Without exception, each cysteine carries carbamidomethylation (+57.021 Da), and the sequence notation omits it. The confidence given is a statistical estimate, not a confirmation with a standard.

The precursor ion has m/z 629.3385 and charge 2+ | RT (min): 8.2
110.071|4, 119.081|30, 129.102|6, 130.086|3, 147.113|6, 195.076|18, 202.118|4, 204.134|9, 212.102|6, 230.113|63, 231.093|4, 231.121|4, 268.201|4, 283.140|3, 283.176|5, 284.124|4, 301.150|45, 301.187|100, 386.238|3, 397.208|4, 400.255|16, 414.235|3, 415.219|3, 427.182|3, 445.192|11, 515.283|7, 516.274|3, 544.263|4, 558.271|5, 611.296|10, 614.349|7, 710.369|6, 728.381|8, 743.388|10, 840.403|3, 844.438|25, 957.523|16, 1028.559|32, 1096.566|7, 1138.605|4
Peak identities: 147.113: y1 +K, 204.134: y2 +G, 301.187: y3 +P, 400.255: y4 +V, 614.349: y6 +VD, 844.438: y8 +TE, 957.523: y9 +L, 1028.559: y10 +A, 230.113: b2 +TQ, 301.150: b3 +A, 414.235: b4 +L, 515.283: b5 +T, 743.388: b7 +EV, 129.102: y1-H2O, 130.086: y1-NH3, 283.176: y3-H2O, 1138.605: y11-H2O, 212.102: b2-H2O, 283.140: b3-H2O, 284.124: b3-NH3, 397.208: b4-NH3, 840.403: b8-H2O, 202.118: a2, 386.238: a4, 415.219: int. ALTE, 445.192: int. TEVD
Top hit: TQALTEVDVPGK
Chance of being right: 99%
Modifications: none
Error: +1.0 ppm
Matched intensity: 79%
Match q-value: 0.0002
Neutral mass: 1256.662 Da

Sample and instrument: Cell line proteomes, likely fractionated for deep coverage and in part stable isotope labelled; LC-MS/MS on Orbitrap Fusion Lumos; reprocessed with MaxQuant. Cleavage enzyme: trypsin. Instrument of acquisition: Orbitrap Fusion Lumos.